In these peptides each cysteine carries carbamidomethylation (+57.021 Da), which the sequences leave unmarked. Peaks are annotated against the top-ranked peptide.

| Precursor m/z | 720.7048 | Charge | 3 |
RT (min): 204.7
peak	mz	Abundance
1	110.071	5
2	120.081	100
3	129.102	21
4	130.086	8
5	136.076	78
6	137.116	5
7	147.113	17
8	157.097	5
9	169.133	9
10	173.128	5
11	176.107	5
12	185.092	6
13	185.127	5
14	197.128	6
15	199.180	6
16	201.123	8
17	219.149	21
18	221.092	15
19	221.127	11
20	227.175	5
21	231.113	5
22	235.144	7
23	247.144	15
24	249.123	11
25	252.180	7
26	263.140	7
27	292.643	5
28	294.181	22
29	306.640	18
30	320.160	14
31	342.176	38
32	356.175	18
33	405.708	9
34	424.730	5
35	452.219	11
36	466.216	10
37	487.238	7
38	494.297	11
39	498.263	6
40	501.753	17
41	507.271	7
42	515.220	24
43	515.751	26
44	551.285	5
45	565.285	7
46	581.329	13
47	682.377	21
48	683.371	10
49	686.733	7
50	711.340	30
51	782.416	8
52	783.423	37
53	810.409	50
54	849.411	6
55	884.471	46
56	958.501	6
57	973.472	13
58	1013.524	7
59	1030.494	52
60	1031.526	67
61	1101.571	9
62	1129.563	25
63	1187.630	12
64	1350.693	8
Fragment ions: 147.113: y1, 294.181: y2, 494.297: y4, 581.329: y5, 682.377: y6, 783.423: y7, 884.471: y8, 1187.630: y11, 1350.693: y12, 515.220: b4, 306.640: b5^2+, 711.340: b6, 356.175: b6^2+, 810.409: b7, 405.708: b7^2+, 973.472: b8, 487.238: b8^2+, 1030.494: b9, 515.751: b9^2+, 1129.563: b10, 565.285: b10^2+, 129.102: y1-H2O, 130.086: y1-NH3, 1013.524: y9-H2O, 507.271: y9-H2O^2+, 782.416: a7, 1101.571: a10, 157.097: internal GV, 169.133: internal PV-CO, 173.128: internal SI-CO, 197.128: internal PV, 201.123: internal SI, 219.149: internal VF-CO, 221.092: internal YG, 221.127: internal FT-CO, 231.113: internal FT-H2O, 235.144: internal VY-CO, 247.144: internal VF, 249.123: internal FT, 263.140: internal VY, 320.160: internal VYG, 120.081: F immonium, 136.076: Y immonium
Proposed sequence: DERNPVVYGVFTTTSSIFK
Confidence: secure, 99%
Chemical formula: C98H150N24O31
Theoretical neutral mass: 2159.0899 Da
Precursor error: +1.2 ppm
Intensity explained: 78%
Bonds covered: 14 of 18
Source protein: Semaphorin-3D (SEMA3D, O95025)
Position in protein: 335-353
Measured neutral mass: 2159.093 Da

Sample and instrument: organism=Homo sapiens. Sample conditions: material: prostate tissue (FFPE); method: Super-SILAC spike-in, Q Exactive; extract: whole cell protein extract, FASP, SAX fractionated. Digestion was done with trypsin. Fragmentation mode: HCD.